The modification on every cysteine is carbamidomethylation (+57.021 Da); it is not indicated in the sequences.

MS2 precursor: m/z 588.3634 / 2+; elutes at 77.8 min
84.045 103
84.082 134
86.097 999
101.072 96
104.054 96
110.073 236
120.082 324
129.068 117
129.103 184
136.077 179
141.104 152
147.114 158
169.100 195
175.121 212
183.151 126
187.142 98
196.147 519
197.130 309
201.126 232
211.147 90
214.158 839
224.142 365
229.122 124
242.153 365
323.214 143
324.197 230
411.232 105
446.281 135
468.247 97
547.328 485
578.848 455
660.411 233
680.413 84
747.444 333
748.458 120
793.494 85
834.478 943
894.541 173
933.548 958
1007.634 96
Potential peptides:
* APLTLLVGYTK, 90%
Modified residues: none; Calculated mass: 1174.6962 Da; Precursor error: +13.7 ppm; Share of listed intensity explained: 24%; Bonds covered: 7 of 10; Taxon: Bos taurus; Measured neutral mass: 1174.712 Da; Order not fixed by the main ion series: A1-P2, L6-V7, Y9-T10
What each peak is:
86.097,immonium L/I
169.100,b2
129.103,y1-H2O
136.077,immonium Y
894.541,y8
147.114,y1
141.104,a2
84.082,immonium K-NH3
411.232,y3
468.247,y4
1007.634,y9
793.494,y7
680.413,y6

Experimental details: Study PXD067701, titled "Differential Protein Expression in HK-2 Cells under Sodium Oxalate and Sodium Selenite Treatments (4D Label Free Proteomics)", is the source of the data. The origin of the sample is Homo sapiens. The sample: strain: HK-2; material: cells; treatment: sodium oxalate. Cleavage enzyme: trypsin. Mass spectrometer: Q Exactive. Fragmentation method: HCD.